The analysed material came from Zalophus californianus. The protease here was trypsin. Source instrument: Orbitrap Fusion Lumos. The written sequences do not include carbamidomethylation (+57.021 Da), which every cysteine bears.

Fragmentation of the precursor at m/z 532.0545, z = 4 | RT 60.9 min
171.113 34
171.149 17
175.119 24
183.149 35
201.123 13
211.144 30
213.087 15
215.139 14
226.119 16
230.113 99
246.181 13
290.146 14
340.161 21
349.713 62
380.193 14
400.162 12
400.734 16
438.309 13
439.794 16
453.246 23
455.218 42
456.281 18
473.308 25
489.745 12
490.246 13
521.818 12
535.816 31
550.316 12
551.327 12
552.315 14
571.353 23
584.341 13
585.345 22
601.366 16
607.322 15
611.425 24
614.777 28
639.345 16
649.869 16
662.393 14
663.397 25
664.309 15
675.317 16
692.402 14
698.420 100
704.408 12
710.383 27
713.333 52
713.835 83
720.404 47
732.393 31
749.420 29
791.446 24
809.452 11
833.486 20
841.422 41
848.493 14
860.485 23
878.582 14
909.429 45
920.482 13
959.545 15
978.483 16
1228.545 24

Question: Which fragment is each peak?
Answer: 211.144 is b2-NH3, 246.181 is y2, 340.161 is internal-PQN, 349.713 is y6^2, 438.309 is internal-KPLV, 453.246 is internal-PQNL, 456.281 is b4, 473.308 is y4, 535.816 is b9^2, 552.315 is internal-PQNLV, 584.341 is y5-NH3, 585.345 is b10^2, 601.366 is y5, 649.869 is b11^2, 698.420 is y6, 732.393 is b6, 809.452 is y7-H2O, 860.485 is b7

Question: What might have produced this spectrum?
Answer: KVLDEFKPLVEEPQNLVK
ID confidence: confident

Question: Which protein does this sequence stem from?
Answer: Albumin (ALB, A0A6J2DJK1), residues 396 to 413.